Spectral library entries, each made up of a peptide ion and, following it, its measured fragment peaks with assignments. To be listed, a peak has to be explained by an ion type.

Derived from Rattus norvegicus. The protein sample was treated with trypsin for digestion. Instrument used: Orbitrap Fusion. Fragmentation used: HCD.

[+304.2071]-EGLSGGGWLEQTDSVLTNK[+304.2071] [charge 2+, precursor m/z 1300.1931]
1290.660=33 = b10
965.593=39 = y6
862.456=48 = b7
805.440=29 = b6
779.495=74 = y4
761.483=27 = y4-H2O
691.393=31 = b4
666.410=95 = y3
604.362=54 = b3
576.367=53 = a3
565.364=100 = y2
491.278=81 = b2
451.320=44 = y1
434.256=65 = b1
305.214=46 = whole tag
ID confidence: high

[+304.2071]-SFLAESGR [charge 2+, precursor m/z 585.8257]
852.479=17 = b5
723.436=22 = b4
652.399=43 = b3
624.403=9 = a3
539.315=35 = b2
521.304=10 = b2-H2O
519.252=12 = y5
392.246=32 = b1
319.172=100 = y3
305.214=21 = whole tag
302.146=14 = y3-NH3
232.140=13 = y2
215.114=9 = y2-NH3
175.119=87 = y1
158.092=43 = y1-NH3
120.081=17 = immonium F
ID confidence: high